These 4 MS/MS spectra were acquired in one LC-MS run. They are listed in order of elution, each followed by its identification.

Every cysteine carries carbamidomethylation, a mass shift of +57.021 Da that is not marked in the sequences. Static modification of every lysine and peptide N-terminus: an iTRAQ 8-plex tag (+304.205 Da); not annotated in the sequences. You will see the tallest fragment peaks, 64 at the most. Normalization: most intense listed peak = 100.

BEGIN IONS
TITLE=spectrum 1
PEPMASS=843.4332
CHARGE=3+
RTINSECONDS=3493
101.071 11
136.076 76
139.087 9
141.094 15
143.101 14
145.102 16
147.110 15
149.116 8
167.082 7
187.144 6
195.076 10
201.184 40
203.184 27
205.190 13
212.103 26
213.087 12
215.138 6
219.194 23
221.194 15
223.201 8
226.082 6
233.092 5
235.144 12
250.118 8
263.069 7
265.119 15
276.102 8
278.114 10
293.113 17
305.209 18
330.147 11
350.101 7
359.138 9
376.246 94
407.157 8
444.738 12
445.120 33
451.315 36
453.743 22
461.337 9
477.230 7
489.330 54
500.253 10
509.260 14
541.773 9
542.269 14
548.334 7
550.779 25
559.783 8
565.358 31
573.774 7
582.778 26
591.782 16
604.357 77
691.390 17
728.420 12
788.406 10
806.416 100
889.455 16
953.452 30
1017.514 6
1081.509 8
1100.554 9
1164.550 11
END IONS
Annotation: 451.315 y1 +K, 565.358 y2 +N, 728.420 y3 +Y, 376.246 b1 +A, 489.330 b2 +L, 604.357 b3 +D, 691.390 b4 +S, 806.416 b5 +D, 953.452 b6 +M(ox), 1081.509 b7 +Q, 548.334 y2-17, 889.455 b6-64, 1017.514 b7-64, 1164.550 b8-18, 461.337 a2, 187.144 internal TL-28, 215.138 internal TL, 250.118 internal NY-28, 263.069 internal DM(ox), 265.119 internal YE-28, 276.102 internal M(ox)Q, 278.114 internal NY, 293.113 internal YE, 350.101 internal SDM(ox), 407.157 internal YEN, 101.071 Q immonium, 136.076 Y immonium, 305.209 intact tag
Plausible peptides:
  ALDSDM(ox)QTLVYENYNK 0.99
Monoisotopic mass: 2527.2726 Da; Matched intensity: 57%; Cleavages seen: 10 of 15; Order not shown by the fragments: T8-N13

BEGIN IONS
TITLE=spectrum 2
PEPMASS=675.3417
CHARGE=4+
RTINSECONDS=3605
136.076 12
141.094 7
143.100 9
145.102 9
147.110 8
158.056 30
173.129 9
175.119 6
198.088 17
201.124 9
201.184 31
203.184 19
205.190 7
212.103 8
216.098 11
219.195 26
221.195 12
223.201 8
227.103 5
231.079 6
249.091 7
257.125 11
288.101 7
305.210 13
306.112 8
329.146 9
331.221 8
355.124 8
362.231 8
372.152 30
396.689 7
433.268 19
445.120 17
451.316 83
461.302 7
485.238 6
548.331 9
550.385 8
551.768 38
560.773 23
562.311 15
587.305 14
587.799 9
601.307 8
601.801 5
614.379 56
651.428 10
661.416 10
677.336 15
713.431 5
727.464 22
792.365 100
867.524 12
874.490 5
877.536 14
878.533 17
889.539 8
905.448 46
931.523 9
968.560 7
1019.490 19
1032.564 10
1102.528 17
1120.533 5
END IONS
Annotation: 451.316 y1 +K, 614.379 y2 +Y, 727.464 y3 +L, 874.490 y4 +M(ox), 931.523 y5 +G, 1032.564 y6 +T, 362.231 b1 +G, 433.268 b2 +A, 562.311 b3 +E, 677.336 b4 +D, 792.365 b5 +D, 905.448 b6 +L, 1019.490 b7 +N, 1120.533 b8 +T, 867.524 y5-64, 968.560 y6-64, 1102.528 b8-18, 173.129 internal TV-28, 198.088 internal NT-18, 201.124 internal TV, 216.098 internal NT, 231.079 internal TM(ox)-18, 249.091 internal TM(ox), 288.101 internal GTM(ox)-18, 306.112 internal GTM(ox), 136.076 Y immonium, 305.210 intact tag
Plausible peptides:
  GAEDDLNTVAAGTM(ox)TGM(ox)LYK 0.99
Monoisotopic mass: 2697.3451 Da; Matched intensity: 54%; Cleavages seen: 14 of 19; Order not shown by the fragments: V9-M14

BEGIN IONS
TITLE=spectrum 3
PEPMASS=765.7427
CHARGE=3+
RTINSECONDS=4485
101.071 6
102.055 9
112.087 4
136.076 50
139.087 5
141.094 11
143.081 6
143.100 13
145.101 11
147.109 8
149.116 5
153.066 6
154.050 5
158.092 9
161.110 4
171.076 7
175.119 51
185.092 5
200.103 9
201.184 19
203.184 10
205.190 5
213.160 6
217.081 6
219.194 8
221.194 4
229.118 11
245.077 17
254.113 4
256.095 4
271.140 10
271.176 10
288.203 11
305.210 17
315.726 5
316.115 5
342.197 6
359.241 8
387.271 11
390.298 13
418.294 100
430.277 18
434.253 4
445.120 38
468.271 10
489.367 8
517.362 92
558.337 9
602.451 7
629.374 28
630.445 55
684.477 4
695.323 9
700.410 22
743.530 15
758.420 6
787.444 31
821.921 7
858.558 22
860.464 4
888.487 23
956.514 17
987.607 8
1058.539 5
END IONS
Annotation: 175.119 y1 +R, 288.203 y2 +L, 359.241 y3 +A, 430.277 y4 +A, 558.337 y5 +Q, 629.374 y6 +A, 700.410 y7 +A, 787.444 y8 +S, 888.487 y9 +T, 418.294 b1 +I, 517.362 b2 +V, 630.445 b3 +I, 743.530 b4 +L, 858.558 b5 +D, 987.607 b6 +E, 158.092 y1-17, 271.176 y2-17, 342.197 y7-17^2, 390.298 a1, 489.367 a2, 602.451 a3, 143.081 internal AA, 200.103 internal AQ, 213.160 internal VI, 217.081 internal DE-28, 229.118 internal LD, 245.077 internal DE, 271.140 internal AAQ, 316.115 internal DEA, 101.071 Q immonium, 102.055 E immonium, 112.087 R-17 immonium, 305.210 intact tag
Plausible peptides:
  IVILDEADSM(ox)TSAAQAALR 0.99
Monoisotopic mass: 2294.2095 Da; Matched intensity: 68%; Cleavages seen: 15 of 18; Protein match: Replication factor C subunit 4 (Rfc4, F7FPS8); Order not shown by the fragments: A7-M10

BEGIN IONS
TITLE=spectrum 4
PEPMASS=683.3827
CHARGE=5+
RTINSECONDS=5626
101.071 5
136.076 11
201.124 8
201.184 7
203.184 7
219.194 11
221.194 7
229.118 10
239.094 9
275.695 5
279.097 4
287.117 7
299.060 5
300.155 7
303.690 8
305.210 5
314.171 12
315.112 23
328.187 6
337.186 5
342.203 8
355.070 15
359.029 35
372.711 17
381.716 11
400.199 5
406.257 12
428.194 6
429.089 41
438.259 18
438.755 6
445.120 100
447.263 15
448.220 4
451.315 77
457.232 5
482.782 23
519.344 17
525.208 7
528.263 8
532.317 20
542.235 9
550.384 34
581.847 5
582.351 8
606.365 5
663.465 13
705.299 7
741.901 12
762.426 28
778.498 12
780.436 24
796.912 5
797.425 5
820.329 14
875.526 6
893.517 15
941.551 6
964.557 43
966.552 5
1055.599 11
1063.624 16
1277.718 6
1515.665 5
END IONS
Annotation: 451.315 y1 +K, 550.384 y2 +V, 275.695 y2^2, 663.465 y3 +L, 778.498 y4 +D, 941.551 y5 +Y, 1055.599 y6 +N, 741.901 y10^2, 406.257 b1 +T, 519.344 b2 +I, 606.365 b3 +S, 780.436 b5 +SS, 893.517 b6 +L, 964.557 b7 +A, 1063.624 b8 +V, 1277.718 b10 +VD, 796.912 y11-18^2, 762.426 b5-18, 201.124 internal IS, 229.118 internal DL, 279.097 internal YD, 300.155 internal IDA, 314.171 internal VVD, 315.112 internal PGC, 328.187 internal VDL, 342.203 internal DLI, 428.194 internal PGCI, 457.232 internal DLID, 542.235 internal PGCIN, 705.299 internal PGCINY, 101.071 Q immonium, 136.076 Y immonium, 305.210 intact tag, 797.425 y11-18^2 iso1
Plausible peptides:
  TISSSLAVVDLIDAIQPGCINYDLVK 0.99
Monoisotopic mass: 3411.8785 Da; Matched intensity: 52%; Cleavages seen: 15 of 25; Protein match: Plastin-3 (Pls3, Q63598); Order not shown by the fragments: V9-D10, L11-Q16, P17-I20

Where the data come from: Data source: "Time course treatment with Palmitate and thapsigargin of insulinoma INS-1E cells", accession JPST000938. This sample is of Rattus rattus origin. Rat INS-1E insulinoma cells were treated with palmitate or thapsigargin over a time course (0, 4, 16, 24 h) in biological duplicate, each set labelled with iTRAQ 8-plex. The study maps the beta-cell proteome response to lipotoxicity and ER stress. The sample: material: INS-1E insulinoma cells; strain: INS-1E. The digesting enzyme was trypsin. Mass spectrometer: LTQ Orbitrap Velos. Fragmentation method: HCD.